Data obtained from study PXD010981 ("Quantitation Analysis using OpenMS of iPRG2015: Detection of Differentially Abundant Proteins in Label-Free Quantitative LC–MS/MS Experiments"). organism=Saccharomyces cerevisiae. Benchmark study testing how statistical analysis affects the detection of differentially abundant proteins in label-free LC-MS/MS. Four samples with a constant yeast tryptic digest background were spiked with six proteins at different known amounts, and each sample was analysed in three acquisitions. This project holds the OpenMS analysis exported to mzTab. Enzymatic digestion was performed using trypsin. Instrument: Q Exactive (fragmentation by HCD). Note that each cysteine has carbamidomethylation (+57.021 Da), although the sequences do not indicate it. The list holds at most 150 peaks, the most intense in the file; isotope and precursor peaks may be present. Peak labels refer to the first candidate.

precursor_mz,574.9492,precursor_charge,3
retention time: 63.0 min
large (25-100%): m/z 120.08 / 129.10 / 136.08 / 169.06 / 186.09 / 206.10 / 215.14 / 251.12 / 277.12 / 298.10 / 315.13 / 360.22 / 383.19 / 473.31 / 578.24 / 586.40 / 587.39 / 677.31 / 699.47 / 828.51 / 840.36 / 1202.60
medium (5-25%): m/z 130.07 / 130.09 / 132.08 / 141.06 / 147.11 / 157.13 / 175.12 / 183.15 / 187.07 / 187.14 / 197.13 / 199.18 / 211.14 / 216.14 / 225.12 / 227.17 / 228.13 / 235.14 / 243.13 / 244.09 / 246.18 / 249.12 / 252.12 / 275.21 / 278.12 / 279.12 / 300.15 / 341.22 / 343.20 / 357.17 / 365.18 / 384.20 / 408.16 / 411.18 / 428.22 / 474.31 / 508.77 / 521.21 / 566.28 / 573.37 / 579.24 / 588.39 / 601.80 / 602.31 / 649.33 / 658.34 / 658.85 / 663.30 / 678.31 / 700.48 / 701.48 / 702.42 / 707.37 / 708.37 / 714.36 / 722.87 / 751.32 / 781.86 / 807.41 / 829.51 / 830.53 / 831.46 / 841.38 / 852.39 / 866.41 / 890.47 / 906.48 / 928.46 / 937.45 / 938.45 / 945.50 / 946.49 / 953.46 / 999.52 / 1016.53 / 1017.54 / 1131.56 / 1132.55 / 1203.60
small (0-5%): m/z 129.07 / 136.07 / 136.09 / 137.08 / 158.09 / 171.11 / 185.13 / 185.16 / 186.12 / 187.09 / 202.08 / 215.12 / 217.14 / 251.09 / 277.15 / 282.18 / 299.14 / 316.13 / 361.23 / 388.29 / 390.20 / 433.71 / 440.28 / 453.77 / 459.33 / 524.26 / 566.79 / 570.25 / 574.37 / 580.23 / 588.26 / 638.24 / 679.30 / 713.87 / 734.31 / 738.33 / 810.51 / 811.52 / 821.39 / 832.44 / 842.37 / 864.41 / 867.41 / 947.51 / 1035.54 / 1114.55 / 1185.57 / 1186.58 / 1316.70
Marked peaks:
  120.08 imm F
  129.10 y1-H2O
  130.09 y1-NH3
  147.11 y1
  251.12 a2
  252.12 a2 isotope
  275.21 y2
  279.12 b2
  300.15 internal IAD
  315.13 internal ANE
  343.20 y6-NH3(2+)
  388.29 y3
  390.20 internal FEI
  408.16 b3
  459.33 y4
  508.77 y9(2+)
  566.28 y10(2+)
  601.80 y11(2+)
  649.33 y12-H2O(2+)
  658.34 y12(2+)
  702.42 y6
  713.87 y13-H2O(2+)
  714.36 y13-NH3(2+)
  722.87 y13(2+)
  831.46 y7
  928.46 y8-NH3
  945.50 y8
  999.52 y9-NH3
  1016.53 y9
  1114.55 y10-NH3
  1131.56 y10
  1132.55 y10 isotope
  1185.57 y11-NH3
  1186.58 y11-NH3 isotope
  1202.60 y11
First choice: MFEIADANEENALKK [0.99]
Modified residues: none | Chemical formula: C74H119N19O26S | Calculated monoisotopic mass: 1721.8294 Da | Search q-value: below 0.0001 | From protein: DNA topoisomerase 2 (TOP2, P06786) | Observed mass: 1721.826 Da | Order not shown by the fragments: M1-F2, E10-N11